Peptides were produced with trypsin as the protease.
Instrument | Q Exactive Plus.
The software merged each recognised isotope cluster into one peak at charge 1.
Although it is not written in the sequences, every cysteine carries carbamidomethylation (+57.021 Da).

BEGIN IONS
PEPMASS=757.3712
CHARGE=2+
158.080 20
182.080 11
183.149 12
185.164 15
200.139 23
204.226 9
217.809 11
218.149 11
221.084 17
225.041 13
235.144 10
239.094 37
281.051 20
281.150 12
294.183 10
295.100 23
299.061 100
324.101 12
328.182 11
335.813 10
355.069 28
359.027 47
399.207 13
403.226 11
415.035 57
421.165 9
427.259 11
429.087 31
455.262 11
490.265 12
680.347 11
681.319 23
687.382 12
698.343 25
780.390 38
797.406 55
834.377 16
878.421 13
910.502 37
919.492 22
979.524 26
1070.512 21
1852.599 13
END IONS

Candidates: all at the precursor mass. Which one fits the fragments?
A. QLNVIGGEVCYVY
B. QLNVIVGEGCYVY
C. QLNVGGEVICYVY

C

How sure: confident, 99%
Peaks accounted for:
b8	797.406
b8-NH3	780.390
b9	910.502
b7	698.343
b7-NH3	681.319
b10	1070.512
y2	281.150
b7-H2O	680.347
b4	455.262
y1	182.080